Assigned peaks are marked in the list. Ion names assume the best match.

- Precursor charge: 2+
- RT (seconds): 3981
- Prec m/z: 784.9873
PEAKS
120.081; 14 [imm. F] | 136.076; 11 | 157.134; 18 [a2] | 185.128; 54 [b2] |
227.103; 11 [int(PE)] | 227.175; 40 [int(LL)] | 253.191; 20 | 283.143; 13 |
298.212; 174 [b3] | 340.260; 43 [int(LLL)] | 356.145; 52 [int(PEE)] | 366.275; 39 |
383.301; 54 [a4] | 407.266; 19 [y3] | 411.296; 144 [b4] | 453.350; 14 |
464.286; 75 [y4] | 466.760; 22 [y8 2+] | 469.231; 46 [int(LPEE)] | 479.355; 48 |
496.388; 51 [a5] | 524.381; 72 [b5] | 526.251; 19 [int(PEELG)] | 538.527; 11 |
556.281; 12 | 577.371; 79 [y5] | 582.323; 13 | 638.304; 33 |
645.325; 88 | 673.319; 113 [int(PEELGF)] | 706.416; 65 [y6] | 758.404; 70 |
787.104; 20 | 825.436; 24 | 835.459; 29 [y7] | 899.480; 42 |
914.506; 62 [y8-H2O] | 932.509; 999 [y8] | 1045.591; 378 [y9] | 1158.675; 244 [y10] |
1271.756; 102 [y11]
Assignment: ALLLLLPEELGFLK
Assignment confidence: secure
Modified residues: none
Monoisotopic mass: 1567.9589 Da
Mass error: +0.7 ppm
Measured neutral mass: 1567.960 Da

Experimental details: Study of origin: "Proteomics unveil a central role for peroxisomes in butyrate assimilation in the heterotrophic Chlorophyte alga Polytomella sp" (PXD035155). The origin of the sample is Polytomella sp. SAG 198.80. Conditions of this sample: strain: SAG 198.80; material: cells; medium: HBP medium with butyrate (1 gC/L); time: exponential growth phase. Digestion was done with trypsin. The measurements were made on Q Exactive HF.